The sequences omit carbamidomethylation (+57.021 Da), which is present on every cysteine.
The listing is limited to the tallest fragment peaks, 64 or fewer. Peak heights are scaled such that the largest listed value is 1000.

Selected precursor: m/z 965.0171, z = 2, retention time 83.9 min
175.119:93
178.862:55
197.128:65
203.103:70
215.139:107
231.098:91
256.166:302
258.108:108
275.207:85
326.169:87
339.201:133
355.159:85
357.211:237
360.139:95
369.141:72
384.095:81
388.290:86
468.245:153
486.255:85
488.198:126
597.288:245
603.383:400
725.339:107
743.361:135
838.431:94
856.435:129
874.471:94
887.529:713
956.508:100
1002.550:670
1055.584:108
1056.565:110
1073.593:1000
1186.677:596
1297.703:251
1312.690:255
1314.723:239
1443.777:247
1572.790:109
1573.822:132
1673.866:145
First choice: AALTEEQLADGNLGSALKK - 99%
Elemental formula: C82H141N23O30 | Calculated mass: 1928.0215 Da | Mass error: -0.9 ppm | Intensity explained: 87% | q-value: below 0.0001 | Source protein: Polyribonucleotide nucleotidyltransferase (pnp, Q5LN23) | Neutral mass: 1928.020 Da | Order not fixed by the main ion series: A1-L3, G11-L13, G14-A16
Ion assignments:
275.207 y2
388.290 y3
603.383 y6
887.529 y9
1002.550 y10
1073.593 y11
1186.677 y12
1314.723 y13
1443.777 y14
1673.866 y16
256.166 b3
357.211 b4
486.255 b5
743.361 b7
856.435 b8
1055.584 y11-H2O
1056.565 y11-NH3
1297.703 y13-NH3
339.201 b4-H2O
468.245 b5-H2O
597.288 b6-H2O
725.339 b7-H2O
838.431 b8-H2O
956.508 p-NH3 2+
197.128 int LT-H2O
203.103 int TE-CO
215.139 int LT
231.098 int TE
258.108 int EQ
360.139 int TEE
488.198 int TEEQ

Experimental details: Organisms in this study: Alteromonas macleodii and Ruegeria pomeroyi DSS-3. Recorded for this sample: strain: DSS-3; material: cells; medium: acetate. Proteins were proteolysed with trypsin. Instrument used: Orbitrap Fusion.